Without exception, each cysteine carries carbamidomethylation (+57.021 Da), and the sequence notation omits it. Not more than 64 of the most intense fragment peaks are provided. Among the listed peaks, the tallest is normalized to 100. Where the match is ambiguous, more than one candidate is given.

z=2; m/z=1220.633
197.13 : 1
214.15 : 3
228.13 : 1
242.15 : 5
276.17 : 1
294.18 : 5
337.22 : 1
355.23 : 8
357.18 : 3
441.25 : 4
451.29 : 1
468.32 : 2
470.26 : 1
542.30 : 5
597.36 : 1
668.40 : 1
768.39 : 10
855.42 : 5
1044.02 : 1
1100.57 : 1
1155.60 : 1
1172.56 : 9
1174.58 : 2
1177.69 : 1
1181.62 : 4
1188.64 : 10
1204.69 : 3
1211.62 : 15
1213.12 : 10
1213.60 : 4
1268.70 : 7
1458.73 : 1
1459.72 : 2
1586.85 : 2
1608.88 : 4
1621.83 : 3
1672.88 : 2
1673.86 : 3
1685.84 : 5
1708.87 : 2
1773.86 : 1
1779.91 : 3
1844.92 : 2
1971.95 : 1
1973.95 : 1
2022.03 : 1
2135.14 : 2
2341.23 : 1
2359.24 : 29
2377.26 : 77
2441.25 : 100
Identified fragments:
214.15 → a2
242.15 → b2
276.17 → y2-H2O
294.18 → y2
337.22 → b3-H2O
355.23 → b3
441.25 → y3
451.29 → b4-NH3
468.32 → b4
542.30 → y4
597.36 → b5
668.40 → b6
768.39 → y6
855.42 → y7
1172.56 → y10
1188.64 → precursor-CH4SO++
1211.62 → precursor-H2O++
1268.70 → b11
1608.88 → b15-CH4SO
1621.83 → y14-CH4SO
1672.88 → b15
1685.84 → y14
1708.87 → y15-CH4SO
1779.91 → y16-CH4SO
2022.03 → y18-CH4SO
Top hit: QLIIEASPM[+15.9949]RLPGYSPETFFK
Confidence: near certain
Modified residues: oxidation on M9
Elemental formula: C113H174N26O32S
Calculated monoisotopic mass: 2439.2508 Da
Explained intensity: 31%
Backbone bonds with an ion: 12 of 20
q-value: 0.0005
Organism: Nematostella vectensis
Observed mass: 2439.251 Da
Residues whose order the peaks leave open: Q1-L2, P8-L11, P12-Y14, P16-E17, F20-K21

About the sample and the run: The sample was sourced from Nematostella vectensis. The protein sample was treated with trypsin for digestion. MS used: Q Exactive. Peaks come from MaxQuant's processed lists, in which most multiply charged fragments are given as 1+.